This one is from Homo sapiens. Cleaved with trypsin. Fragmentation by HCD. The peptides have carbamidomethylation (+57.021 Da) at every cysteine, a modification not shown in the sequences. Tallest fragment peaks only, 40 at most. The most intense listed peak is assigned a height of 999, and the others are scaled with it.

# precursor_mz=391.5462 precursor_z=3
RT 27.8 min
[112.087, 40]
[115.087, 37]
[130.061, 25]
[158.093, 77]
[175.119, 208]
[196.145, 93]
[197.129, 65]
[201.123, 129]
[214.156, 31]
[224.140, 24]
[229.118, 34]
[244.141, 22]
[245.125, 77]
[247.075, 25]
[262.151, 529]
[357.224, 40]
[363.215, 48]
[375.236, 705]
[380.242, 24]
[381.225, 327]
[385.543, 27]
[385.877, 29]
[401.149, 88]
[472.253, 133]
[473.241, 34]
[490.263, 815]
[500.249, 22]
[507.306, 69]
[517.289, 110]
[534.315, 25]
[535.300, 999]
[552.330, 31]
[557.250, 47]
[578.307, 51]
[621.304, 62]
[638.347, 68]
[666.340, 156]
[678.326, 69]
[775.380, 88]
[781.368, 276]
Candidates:
- QLRPGMDLSR, probability 99%
Modified residues: none
Calculated monoisotopic mass: 1171.6132 Da
Mass error: +3.1 ppm
Cleavages seen: 7 of 9
Protein: Oxysterol-binding protein-related protein 5 (OSBPL5, Q9H0X9)
Residues: 377-386
Precursor neutral mass: 1171.617 Da
Order taken from the database: Q1-R3
Fragment assignments:
175.119: y1+
262.151: y2+
375.236: y3+
490.263: y4+
621.304: y5+
678.326: y6+
775.380: y7+
552.330: b5+
158.093: y1-NH3+
244.141: y2-H2O+
245.125: y2-NH3+
357.224: y3-H2O+
472.253: y4-H2O+
473.241: y4-NH3+
224.140: b2-H2O+
380.242: b3-H2O+
381.225: b3-NH3+
534.315: b5-H2O+
535.300: b5-NH3+
666.340: b6-NH3+
781.368: b7-NH3+
214.156: a2+
385.543: precursor-H2O+++
201.123: internal LS
229.118: internal DL
247.075: internal MD
401.149: internal PGMD
112.087: immonium R-NH3
385.877: precursor-H2O+++ isotope